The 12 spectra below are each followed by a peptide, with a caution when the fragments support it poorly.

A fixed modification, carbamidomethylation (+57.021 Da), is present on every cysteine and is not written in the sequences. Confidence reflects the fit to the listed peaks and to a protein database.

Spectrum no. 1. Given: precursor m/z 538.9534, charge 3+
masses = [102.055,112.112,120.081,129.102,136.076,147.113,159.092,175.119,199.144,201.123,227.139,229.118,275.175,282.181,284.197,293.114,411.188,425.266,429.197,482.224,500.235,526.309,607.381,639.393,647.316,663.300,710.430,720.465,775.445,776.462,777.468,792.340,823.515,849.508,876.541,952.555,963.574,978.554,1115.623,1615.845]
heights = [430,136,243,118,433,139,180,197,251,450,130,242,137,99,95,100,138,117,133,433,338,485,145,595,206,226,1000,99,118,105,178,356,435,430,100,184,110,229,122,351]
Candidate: (+26)-LSDSAYEIALTHIR 0.90
Theoretical neutral mass: 1613.8413 Da; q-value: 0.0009
Identified fragments: 175.119 y1; 425.266 y3; 526.309 y4; 639.393 y5; 710.430 y6; 823.515 y7; 952.555 y8; 1115.623 y9; 227.139 b2; 429.197 b4; 500.235 b5; 663.300 b6; 792.340 b7; 411.188 b4-H2O; 482.224 b5-H2O; 112.112 a1; 199.144 a2; 293.114 int(YE); 102.055 imm E; 136.076 imm Y

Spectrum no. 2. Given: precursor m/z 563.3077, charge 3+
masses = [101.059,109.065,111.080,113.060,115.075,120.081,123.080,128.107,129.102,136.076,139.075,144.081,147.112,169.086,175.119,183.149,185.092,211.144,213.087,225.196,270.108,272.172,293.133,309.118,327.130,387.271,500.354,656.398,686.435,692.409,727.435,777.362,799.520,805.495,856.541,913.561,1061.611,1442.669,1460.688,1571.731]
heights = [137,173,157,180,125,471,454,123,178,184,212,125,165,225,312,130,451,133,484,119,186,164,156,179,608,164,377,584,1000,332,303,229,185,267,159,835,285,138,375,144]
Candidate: (ac)-FAM(ox)LGAAGAIAPEILGK 0.30 or anything else 0.70
Identified fragments: 147.112 y1; 656.398 y6; 727.435 y7; 777.362 b8; 129.102 y1-H2O; 120.081 imm F

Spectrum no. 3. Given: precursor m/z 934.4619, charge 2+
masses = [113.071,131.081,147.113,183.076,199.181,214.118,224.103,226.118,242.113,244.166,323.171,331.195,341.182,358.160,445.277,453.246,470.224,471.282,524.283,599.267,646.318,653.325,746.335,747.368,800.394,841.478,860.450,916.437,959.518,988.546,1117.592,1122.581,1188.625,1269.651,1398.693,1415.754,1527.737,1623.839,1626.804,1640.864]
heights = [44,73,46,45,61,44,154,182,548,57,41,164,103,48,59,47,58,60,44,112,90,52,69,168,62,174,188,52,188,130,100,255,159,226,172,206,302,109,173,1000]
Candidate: (ac)-AQVEEFYVITWESPK 0.75 or anything else 0.25
Identified fragments: 147.113 y1; 244.166 y2; 331.195 y3; 646.318 y5; 747.368 y6; 860.450 y7; 959.518 y8; 1122.581 y9; 1269.651 y10; 1398.693 y11; 1527.737 y12; 1626.804 y13; 242.113 b2; 341.182 b3; 470.224 b4; 599.267 b5; 746.335 b6; 224.103 b2-H2O; 323.171 b3-H2O; 214.118 a2; 358.160 int(VEE)

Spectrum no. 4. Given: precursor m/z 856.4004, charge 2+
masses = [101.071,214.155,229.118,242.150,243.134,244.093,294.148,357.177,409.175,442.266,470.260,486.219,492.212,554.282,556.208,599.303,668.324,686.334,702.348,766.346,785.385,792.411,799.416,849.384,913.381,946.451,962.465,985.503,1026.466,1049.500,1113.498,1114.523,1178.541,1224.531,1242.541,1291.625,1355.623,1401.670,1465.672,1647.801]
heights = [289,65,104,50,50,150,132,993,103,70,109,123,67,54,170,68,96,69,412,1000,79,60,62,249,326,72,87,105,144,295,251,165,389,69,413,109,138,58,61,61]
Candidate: IDQIESLM(ox)PIMDM(diox)K 0.60 or IDQIESLM(ox)PIM(diox)DMK 0.30
Identified fragments (best match): 556.208 y4; 766.346 y6; 913.381 y7; 1026.466 y8; 1113.498 y9; 1242.541 y10; 1355.623 y11; 229.118 b2; 357.177 b3; 470.260 b4; 599.303 b5; 686.334 b6; 799.416 b7; 946.451 b8; 849.384 y7-CH4SO; 962.465 y8-CH4SO; 1049.500 y9-CH4SO; 1178.541 y10-CH4SO; 1224.531 y10-H2O; 1291.625 y11-CH4SO; 1465.672 y12-H2O; 668.324 b6-H2O; 442.266 a4; 214.155 int(QI-CO); 242.150 int(QI); 243.134 int(IE); 244.093 int(DQ); 486.219 int(DQIE); 101.071 imm Q

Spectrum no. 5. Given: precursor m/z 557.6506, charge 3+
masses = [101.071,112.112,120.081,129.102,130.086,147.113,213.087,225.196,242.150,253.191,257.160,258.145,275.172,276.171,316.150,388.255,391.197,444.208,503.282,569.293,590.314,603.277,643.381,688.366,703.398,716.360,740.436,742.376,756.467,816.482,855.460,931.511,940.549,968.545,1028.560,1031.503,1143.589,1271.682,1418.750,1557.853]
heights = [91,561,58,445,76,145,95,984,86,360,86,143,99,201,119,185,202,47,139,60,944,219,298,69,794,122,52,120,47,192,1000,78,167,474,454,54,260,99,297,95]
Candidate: (+26)-LLFKDPDILSDLQK 0.85 or anything else 0.15
Theoretical neutral mass: 1669.9291 Da; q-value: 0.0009
Identified fragments: 147.113 y1; 275.172 y2; 388.255 y3; 503.282 y4; 590.314 y5; 703.398 y6; 816.482 y7; 931.511 y8; 1028.560 y9; 1143.589 y10; 1271.682 y11; 1418.750 y12; 253.191 b2; 643.381 b5; 740.436 b6; 855.460 b7; 968.545 b8; 129.102 y1-H2O; 130.086 y1-NH3; 257.160 y2-H2O; 258.145 y2-NH3; 112.112 a1; 225.196 a2; 940.549 a8; 213.087 int(DP); 242.150 int(LQ); 276.171 int(FK); 316.150 int(LSD); 391.197 int(FKD); 444.208 int(SDLQ); 101.071 imm Q; 120.081 imm F

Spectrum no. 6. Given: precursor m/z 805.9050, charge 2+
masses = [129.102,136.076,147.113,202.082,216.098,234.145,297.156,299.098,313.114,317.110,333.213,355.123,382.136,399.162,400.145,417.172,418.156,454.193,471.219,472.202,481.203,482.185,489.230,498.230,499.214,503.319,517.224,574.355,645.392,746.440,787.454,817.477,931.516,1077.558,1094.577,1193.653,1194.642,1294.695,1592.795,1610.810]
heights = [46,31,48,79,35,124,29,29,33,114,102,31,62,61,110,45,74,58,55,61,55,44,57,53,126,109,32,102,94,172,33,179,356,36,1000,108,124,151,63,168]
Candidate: SNN(deam)TVYNATAAGIVSK 0.95
Theoretical neutral mass: 1609.7948 Da
Identified fragments: 147.113 y1; 234.145 y2; 333.213 y3; 503.319 y5; 574.355 y6; 645.392 y7; 746.440 y8; 817.477 y9; 931.516 y10; 1094.577 y11; 1193.653 y12; 1294.695 y13; 202.082 b2; 317.110 b3; 418.156 b4; 517.224 b5; 129.102 y1-H2O; 1077.558 y11-NH3; 299.098 b3-H2O; 400.145 b4-H2O; 499.214 b5-H2O; 489.230 a5; 1610.810 precursor; 136.076 imm Y

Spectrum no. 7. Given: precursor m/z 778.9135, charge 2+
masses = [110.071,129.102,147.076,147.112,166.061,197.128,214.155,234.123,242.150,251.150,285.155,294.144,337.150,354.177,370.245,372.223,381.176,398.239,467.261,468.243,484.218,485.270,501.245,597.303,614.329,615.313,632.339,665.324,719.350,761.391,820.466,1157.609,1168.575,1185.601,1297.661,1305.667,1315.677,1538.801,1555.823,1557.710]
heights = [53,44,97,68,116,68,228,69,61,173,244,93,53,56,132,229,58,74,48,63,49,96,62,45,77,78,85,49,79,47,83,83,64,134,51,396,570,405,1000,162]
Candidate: QIPDRPLW(ox)YPGAK 0.40 or anything else 0.60
Identified fragments: 147.112 y1; 372.223 y4; 1315.677 y11; 242.150 b2; 820.466 b7; 1185.601 b9; 129.102 y1-H2O; 1297.661 y11-H2O; 1168.575 b9-NH3; 214.155 a2; 1157.609 a9

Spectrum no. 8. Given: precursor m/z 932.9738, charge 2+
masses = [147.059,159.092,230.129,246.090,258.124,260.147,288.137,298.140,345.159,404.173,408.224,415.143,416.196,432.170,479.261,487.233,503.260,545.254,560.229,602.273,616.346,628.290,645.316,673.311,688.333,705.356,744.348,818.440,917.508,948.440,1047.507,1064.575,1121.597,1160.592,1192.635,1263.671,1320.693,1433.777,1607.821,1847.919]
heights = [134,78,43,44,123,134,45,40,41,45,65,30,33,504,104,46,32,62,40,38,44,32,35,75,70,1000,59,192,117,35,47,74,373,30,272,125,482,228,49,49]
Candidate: not identified

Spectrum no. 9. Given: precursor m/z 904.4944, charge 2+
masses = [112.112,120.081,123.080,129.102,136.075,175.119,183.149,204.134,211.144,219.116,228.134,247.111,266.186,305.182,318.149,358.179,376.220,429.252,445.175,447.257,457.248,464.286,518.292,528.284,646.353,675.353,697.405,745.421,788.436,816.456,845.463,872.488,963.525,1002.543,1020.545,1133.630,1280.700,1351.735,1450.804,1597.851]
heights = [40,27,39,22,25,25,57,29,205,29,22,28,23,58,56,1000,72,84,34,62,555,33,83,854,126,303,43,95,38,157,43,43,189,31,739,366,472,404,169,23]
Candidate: (+26)-LAM(ox)VAFLGFAVQAAATGK 0.90
Theoretical neutral mass: 1806.9702 Da; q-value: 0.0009
Identified fragments: 204.134 y2; 305.182 y3; 376.220 y4; 447.257 y5; 518.292 y6; 646.353 y7; 745.421 y8; 816.456 y9; 963.525 y10; 1020.545 y11; 1133.630 y12; 1280.700 y13; 1351.735 y14; 1450.804 y15; 1597.851 y16; 211.144 b2; 358.179 b3; 457.248 b4; 528.284 b5; 675.353 b6; 788.436 b7; 845.463 b8; 129.102 y1-H2O; 1002.543 y11-H2O; 464.286 b5-CH4SO; 112.112 a1; 183.149 a2; 429.252 a4; 872.488 precursor-CH4SO++; 219.116 int(M(ox)V-CO); 228.134 int(VQ); 247.111 int(M(ox)V); 318.149 int(AM(ox)V); 120.081 imm F

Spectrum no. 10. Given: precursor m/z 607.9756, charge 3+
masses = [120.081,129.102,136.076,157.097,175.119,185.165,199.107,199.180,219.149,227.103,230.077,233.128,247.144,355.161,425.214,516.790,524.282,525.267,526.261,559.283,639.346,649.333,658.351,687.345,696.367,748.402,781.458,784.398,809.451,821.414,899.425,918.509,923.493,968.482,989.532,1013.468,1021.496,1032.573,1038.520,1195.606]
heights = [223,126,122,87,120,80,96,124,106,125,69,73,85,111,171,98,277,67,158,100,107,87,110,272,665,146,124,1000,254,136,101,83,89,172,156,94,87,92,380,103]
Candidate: (+26)-LRDDIGINDPYVSYR 0.80 or anything else 0.20
Identified fragments: 175.119 y1; 425.214 y3; 524.282 y4; 687.345 y5; 784.398 y6; 899.425 y7; 1013.468 y8; 526.261 b4; 639.346 b5; 696.367 b6; 809.451 b7; 923.493 b8; 1038.520 b9; 1021.496 b9-NH3; 559.283 b10-H2O++; 781.458 a7; 230.077 int(ND); 136.076 imm Y

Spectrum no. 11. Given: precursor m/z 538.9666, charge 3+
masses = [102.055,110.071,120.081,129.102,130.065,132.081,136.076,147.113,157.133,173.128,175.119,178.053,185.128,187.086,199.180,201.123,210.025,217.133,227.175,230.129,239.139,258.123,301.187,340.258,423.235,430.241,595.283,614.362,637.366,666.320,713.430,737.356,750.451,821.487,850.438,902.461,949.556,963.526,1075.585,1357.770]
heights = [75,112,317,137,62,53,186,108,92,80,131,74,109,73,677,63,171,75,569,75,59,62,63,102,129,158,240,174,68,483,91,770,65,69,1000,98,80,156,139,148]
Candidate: AWTGHLVHVAIPASR 0.90
Theoretical neutral mass: 1613.8790 Da; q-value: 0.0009
Identified fragments: 175.119 y1; 430.241 y4; 614.362 y6; 713.430 y7; 949.556 y9; 1357.770 y13; 258.123 b2; 902.461 b8; 230.129 a2; 110.071 imm H

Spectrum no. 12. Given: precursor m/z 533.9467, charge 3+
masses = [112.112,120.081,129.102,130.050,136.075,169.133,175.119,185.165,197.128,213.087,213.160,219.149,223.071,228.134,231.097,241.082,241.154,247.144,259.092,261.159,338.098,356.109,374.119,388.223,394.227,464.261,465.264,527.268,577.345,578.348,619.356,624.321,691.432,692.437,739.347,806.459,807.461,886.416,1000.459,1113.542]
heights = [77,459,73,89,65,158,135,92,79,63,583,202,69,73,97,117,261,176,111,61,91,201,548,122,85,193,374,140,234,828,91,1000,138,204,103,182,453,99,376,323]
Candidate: (+26)-TLFVINFDPHNTR 0.70 or anything else 0.30
Identified fragments: 175.119 y1; 527.268 y4; 624.321 y5; 739.347 y6; 886.416 y7; 1000.459 y8; 1113.542 y9; 241.154 b2; 388.223 b3; 213.160 a2; 213.087 int(DP); 219.149 int(FV-CO); 228.134 int(IN); 247.144 int(FV); 261.159 int(LF); 120.081 imm F

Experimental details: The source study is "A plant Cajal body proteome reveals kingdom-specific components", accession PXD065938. Taxon: Nicotiana benthamiana. Digestion was done with trypsin. Fragments with a clear isotope pattern were recalculated as singly charged ions.